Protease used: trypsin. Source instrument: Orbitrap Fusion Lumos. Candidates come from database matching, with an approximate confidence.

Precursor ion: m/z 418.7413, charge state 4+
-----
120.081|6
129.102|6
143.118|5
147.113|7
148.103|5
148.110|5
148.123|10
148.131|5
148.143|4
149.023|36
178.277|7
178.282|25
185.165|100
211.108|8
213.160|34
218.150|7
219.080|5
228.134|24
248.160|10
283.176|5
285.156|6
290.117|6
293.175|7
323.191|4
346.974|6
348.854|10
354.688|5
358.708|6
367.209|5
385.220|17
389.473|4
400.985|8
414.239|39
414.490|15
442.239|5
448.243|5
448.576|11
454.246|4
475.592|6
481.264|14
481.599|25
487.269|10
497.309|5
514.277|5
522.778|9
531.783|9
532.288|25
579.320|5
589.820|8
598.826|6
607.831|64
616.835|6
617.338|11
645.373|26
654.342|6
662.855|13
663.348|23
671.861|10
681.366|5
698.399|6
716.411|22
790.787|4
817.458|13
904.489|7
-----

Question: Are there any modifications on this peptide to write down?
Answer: The answer is no.

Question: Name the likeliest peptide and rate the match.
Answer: VIVQGITGSTALFHTK (99%)

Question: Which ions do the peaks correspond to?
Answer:
mz,ion
147.113,y1
248.160,y2
385.220,y3
532.288,y4
645.373,y5
323.191,y5^2
716.411,y6
358.708,y6^2
817.458,y7
904.489,y8
481.264,y9^2
531.783,y10^2
616.835,y12^2
454.246,y13^3
487.269,y14^3
213.160,b2
497.309,b5
129.102,y1-H2O
367.209,y3-H2O
514.277,y4-H2O
698.399,y6-H2O
522.778,y10-H2O^2
579.320,y11-H2O^2
607.831,y12-H2O^2
671.861,y13-H2O^2
185.165,a2
414.239,prec-H2O^4
414.490,prec-NH3^4
228.134,int VQ
285.156,int VQG
120.081,immonium F

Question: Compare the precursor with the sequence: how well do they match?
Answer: The calculated m/z comes out at 418.7412, for an error of +0.3 ppm.